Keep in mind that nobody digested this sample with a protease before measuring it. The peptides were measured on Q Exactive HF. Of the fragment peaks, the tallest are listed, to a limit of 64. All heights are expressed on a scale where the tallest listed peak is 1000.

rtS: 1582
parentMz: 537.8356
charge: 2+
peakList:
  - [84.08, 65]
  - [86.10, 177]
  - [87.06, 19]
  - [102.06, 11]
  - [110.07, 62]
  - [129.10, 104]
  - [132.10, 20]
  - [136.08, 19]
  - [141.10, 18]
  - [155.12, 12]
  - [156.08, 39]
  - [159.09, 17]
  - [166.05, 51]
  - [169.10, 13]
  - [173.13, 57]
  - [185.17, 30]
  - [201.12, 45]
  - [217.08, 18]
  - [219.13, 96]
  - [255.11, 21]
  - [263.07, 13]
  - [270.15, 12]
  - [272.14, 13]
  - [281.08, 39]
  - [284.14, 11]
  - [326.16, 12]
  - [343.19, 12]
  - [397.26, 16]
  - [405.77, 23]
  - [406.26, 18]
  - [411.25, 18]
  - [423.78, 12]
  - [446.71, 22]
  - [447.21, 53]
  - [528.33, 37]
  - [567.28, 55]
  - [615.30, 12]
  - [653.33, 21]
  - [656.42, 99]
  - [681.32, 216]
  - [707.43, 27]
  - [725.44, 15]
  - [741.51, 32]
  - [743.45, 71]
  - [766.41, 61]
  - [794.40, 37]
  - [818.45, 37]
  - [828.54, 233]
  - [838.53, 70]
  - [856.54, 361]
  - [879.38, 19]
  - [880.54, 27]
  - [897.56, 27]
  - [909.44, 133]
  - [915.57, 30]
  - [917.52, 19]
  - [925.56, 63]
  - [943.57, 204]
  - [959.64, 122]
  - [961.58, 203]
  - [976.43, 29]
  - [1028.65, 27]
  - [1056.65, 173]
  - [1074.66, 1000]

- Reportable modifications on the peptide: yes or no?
  No, none to report.

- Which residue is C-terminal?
  L/I (leucine or isoleucine).

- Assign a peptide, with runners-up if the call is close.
  DRKKKSISL
Confidence: near certain

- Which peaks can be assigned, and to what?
  132.10 y1
219.13 y2
959.64 y8
272.14 b2
528.33 b4
656.42 b5
743.45 b6
856.54 b7
943.57 b8
201.12 y2-H2O
255.11 b2-NH3
725.44 b6-H2O
838.53 b7-H2O
925.56 b8-H2O
828.54 a7
915.57 a8
1074.66 p
84.08 imm K-NH3
86.10 imm L/I

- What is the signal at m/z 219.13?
  m/z 219.13 is due to y2, that is, the last 2 residues (SL), charge 1+.

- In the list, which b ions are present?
  b2, b4, b5, b6, b7 and b8.

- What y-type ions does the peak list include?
  y1, y2 and y8.

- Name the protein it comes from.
  Src-like-adapter (SLA, Q13239), residues 248 to 256.